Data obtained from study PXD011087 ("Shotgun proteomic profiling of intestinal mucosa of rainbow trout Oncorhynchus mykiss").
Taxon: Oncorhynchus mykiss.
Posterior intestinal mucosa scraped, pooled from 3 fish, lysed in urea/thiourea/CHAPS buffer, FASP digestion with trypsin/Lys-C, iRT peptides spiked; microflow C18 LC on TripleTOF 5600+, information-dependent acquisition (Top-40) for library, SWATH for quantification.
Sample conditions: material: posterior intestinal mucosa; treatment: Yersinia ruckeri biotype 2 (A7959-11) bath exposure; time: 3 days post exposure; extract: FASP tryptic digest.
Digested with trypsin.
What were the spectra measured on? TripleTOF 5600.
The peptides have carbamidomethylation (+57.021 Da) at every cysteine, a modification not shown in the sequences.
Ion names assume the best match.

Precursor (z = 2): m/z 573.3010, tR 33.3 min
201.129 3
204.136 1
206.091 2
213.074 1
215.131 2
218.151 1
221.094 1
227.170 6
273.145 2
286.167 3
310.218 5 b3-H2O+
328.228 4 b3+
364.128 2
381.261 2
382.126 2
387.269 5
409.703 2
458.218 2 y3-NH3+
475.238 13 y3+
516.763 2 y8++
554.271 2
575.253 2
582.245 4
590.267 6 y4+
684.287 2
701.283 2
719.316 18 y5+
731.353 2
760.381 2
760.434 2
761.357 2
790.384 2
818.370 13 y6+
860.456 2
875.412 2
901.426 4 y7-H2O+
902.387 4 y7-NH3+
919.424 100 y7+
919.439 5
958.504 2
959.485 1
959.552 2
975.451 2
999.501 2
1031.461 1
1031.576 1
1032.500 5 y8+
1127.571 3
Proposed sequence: IITVEDHYR [0.99]
Formula: C51H80N14O16 | Matched intensity: 71% | Bond coverage: 6 of 8 | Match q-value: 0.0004